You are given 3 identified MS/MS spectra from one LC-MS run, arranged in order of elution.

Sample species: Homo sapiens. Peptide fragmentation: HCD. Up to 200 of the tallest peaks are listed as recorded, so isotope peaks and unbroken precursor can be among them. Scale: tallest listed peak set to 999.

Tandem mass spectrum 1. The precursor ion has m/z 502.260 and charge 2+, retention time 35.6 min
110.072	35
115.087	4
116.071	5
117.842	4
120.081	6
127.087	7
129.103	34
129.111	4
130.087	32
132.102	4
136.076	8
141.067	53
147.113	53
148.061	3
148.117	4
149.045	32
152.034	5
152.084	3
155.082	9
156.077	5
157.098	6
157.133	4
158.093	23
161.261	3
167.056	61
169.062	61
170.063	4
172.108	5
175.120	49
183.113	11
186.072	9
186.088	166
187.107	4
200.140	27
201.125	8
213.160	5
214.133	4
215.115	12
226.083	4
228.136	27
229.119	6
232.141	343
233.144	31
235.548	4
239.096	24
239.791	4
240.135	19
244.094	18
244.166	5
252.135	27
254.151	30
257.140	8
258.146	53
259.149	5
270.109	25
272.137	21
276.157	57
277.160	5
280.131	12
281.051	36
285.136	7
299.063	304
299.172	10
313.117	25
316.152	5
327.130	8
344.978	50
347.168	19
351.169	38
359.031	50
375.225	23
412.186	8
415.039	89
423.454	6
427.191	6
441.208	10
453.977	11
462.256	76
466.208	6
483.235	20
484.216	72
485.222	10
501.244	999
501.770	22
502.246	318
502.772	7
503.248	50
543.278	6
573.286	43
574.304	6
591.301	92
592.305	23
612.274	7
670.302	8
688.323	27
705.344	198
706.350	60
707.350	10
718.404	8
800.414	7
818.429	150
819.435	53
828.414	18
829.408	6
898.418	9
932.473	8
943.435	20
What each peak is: y1-18 = 129.10, y1-17 = 130.09, y1 = 147.11, y1 isotope = 148.12, a2 = 158.09, b2-17 = 169.06, b2-17 isotope = 170.06, b2 = 186.09, y2-18 = 258.15, y2-18 isotope = 259.15, y2 = 276.16, y2 isotope = 277.16, b3 = 299.17, internal ESV = 316.15, y3 = 375.23, y4 = 462.26, y5-18 = 573.29, y5 = 591.30, y5 isotope = 592.31, y6-17 = 688.32, y6 = 705.34, y6 isotope = 706.35, y6 2nd isotope = 707.35, y7-18 = 800.41, y7 = 818.43, y7 isotope = 819.44, y8 = 932.47
Rank 1: ANLNESVEK [0.99]
Chemical formula: C41H70N12O17

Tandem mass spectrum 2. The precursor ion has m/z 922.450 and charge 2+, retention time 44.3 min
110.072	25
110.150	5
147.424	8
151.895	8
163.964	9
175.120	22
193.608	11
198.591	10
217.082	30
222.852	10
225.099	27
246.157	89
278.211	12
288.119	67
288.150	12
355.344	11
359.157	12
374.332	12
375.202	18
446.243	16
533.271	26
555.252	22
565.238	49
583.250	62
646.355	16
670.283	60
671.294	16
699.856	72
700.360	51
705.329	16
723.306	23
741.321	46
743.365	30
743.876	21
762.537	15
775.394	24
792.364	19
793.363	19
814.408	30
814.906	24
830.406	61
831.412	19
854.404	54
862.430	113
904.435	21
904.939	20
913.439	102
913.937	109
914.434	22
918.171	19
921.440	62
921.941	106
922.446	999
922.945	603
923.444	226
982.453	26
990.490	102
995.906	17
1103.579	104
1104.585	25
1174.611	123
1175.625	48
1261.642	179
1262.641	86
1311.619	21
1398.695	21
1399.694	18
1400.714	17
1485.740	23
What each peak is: imm H = 110.07, y1 = 175.12, b2 = 217.08, internal SH = 225.10, y2 = 246.16, b3 = 288.12, b4 = 359.16, y3 = 375.20, y4 = 446.24, y5 = 533.27, a6 = 555.25, b6-18 = 565.24, b6 = 583.25, y6 = 646.36, b7 = 670.28, y13^2 = 699.86, y13^2 isotope = 700.36, b8-18 = 723.31, b8 = 741.32, y14^2 = 743.37, y7 = 775.39, y16^2 = 814.41, y16^2 isotope = 814.91, b9 = 854.40, y8 = 862.43, p-18^2 = 913.44, p-18^2 isotope = 913.94, p-18^2 2nd isotope = 914.43, p^2 = 922.45, p^2 isotope = 922.95, p^2 2nd isotope = 923.44, b10 = 982.45, y9 = 990.49, y10 = 1103.58, y10 isotope = 1104.59, y11 = 1174.61, y12 = 1261.64, y12 isotope = 1262.64, b13 = 1311.62, y13 = 1398.70, y13 isotope = 1399.69, y14 = 1485.74
Rank 1: SEAASHSALQSELSAEAR [0.99]
Chemical formula: C74H122N24O31

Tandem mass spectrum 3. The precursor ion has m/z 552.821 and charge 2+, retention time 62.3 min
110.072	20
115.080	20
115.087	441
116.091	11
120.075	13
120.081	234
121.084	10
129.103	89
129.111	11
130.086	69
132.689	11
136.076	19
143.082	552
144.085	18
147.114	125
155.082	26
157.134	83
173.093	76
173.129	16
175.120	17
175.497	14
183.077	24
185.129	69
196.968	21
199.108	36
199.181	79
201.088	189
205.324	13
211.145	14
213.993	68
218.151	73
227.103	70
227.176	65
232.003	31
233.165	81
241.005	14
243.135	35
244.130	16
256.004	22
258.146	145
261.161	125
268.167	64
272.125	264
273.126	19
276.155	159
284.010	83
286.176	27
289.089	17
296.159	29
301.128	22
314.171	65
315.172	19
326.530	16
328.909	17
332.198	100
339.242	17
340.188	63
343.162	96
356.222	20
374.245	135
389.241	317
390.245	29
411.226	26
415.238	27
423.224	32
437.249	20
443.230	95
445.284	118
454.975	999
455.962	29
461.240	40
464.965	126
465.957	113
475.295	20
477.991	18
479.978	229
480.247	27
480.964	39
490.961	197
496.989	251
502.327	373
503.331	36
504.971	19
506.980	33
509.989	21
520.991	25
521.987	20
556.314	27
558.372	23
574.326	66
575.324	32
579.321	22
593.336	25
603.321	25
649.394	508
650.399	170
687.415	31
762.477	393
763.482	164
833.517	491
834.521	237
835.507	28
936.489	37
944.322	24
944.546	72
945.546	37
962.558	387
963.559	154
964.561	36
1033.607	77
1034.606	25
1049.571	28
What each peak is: a2 = 115.09, a2 isotope = 116.09, imm F = 120.08, imm F isotope = 121.08, y1-18 = 129.10, y1-17 = 130.09, b2 = 143.08, b2 isotope = 144.09, y1 = 147.11, internal AL-28 = 157.13, internal AE-28 = 173.09, internal AE-18 = 183.08, internal AL = 185.13, internal LL-28 = 199.18, internal AE = 201.09, internal LL = 227.18, internal LF-28 = 233.17, internal LE = 243.14, a3 = 244.13, y2-18 = 258.15, internal LF = 261.16, b3 = 272.13, b3 isotope = 273.13, y2 = 276.16, internal EAL-18 = 296.16, internal EAL = 314.17, internal EAL isotope = 315.17, internal ALF = 332.20, b4 = 343.16, internal LLE = 356.22, internal LFL = 374.25, y3 = 389.24, y3 isotope = 390.25, internal ALFL = 445.28, internal EALF = 461.24, y4 = 502.33, y4 isotope = 503.33, a6 = 575.32, b6 = 603.32, y5 = 649.39, y5 isotope = 650.40, y6 = 762.48, y6 isotope = 763.48, y7 = 833.52, y7 isotope = 834.52, y8-18 = 944.55, y8-18 isotope = 945.55, y8 = 962.56, y8 isotope = 963.56, y8 2nd isotope = 964.56, y9 = 1033.61, y9 isotope = 1034.61
Rank 1: AAEALFLLEK [0.99]
Chemical formula: C52H85N11O15